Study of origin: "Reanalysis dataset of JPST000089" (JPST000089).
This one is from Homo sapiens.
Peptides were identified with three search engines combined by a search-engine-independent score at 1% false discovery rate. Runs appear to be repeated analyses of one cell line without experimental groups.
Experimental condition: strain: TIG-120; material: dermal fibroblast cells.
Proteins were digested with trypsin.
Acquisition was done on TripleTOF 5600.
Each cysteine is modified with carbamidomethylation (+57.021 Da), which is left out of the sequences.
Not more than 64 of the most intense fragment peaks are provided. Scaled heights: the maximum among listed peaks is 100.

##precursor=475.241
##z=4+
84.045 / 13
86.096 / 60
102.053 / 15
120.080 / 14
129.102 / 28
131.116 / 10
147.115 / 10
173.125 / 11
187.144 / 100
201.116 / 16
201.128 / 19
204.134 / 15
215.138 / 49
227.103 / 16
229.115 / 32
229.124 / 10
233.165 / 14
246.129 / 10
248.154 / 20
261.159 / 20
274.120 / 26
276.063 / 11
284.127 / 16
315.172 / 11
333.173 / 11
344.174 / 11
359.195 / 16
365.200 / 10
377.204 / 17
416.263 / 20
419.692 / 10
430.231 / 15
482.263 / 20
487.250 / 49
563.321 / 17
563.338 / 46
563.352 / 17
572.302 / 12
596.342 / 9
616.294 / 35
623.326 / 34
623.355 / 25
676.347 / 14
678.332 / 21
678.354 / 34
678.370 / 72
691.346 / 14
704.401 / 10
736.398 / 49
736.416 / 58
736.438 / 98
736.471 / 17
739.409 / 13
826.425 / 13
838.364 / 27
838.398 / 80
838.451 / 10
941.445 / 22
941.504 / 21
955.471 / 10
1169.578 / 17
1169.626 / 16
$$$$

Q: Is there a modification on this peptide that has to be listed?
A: None to report.

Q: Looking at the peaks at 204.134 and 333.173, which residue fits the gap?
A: The interval measures 129.039 and matches glutamate (E), residue mass 129.043.

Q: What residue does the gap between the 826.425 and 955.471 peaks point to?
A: The peaks are 129.046 apart, matching glutamate (E) with residue mass 129.043.

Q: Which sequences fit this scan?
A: VESDLKGPEVDIEGPEGK
Probability: 0.99

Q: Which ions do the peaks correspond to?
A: 147.115 y1, 204.134 y2, 333.173 y3, 430.231 y4, 487.250 y5, 616.294 y6, 229.115 b2, 365.200 b7++, 826.425 b8, 955.471 b9, 1169.578 b11, 129.102 y1-H2O, 315.172 y3-H2O, 201.128 a2, 84.045 imm. E-H2O, 86.096 imm. L/I, 102.053 imm. E

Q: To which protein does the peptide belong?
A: Neuroblast differentiation-associated protein AHNAK (AHNAK, Q09666), residues 4484 to 4501.